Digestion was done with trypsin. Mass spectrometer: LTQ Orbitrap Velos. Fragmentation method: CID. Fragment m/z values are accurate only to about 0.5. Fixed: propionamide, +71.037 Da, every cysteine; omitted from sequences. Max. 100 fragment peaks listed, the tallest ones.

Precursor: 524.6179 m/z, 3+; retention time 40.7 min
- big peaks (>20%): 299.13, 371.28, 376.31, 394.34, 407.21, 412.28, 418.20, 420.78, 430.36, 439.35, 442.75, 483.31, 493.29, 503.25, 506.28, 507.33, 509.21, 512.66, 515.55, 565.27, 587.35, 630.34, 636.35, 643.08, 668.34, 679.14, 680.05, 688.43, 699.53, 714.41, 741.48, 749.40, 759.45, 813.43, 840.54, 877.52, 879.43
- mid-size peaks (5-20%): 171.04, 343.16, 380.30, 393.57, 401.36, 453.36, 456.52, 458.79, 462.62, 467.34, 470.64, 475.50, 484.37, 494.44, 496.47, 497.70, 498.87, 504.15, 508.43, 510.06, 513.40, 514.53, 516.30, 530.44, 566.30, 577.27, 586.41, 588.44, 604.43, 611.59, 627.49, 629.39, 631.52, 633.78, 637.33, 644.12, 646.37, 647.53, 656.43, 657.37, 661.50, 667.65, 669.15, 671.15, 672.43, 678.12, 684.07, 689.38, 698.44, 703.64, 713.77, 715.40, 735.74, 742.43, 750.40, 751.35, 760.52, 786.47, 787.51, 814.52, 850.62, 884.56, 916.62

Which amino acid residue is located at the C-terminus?
R (arginine).

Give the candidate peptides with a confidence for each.
RLEDEAVATGEIIR
P(correct): 99%
Alternative assignments: none

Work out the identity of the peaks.
371.28 -> a3, 380.30 -> y7^2, 401.36 -> y3, 407.21 -> b7^2, 442.75 -> b8^2, 493.29 -> b9^2, 530.44 -> y4, 586.41 -> b11^2, 587.35 -> y5, 588.44 -> y5 M+1, 643.08 -> b12^2, 688.43 -> y6, 689.38 -> y6 M+1, 699.53 -> b13^2, 714.41 -> b6, 715.40 -> b6 M+1, 759.45 -> y7, 760.52 -> y7 M+1, 813.43 -> b7, 814.52 -> b7 M+1, 884.56 -> b8

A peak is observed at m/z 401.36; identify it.
m/z 401.36 is labelled y3, which refers to the last 3 residues (IIR), charge 1+.

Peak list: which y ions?
y3, y4, y5, y6 and y7.

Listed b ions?
b6, b7, b8, b9, b11, b12 and b13.

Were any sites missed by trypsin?
The peptide has 1, after R1.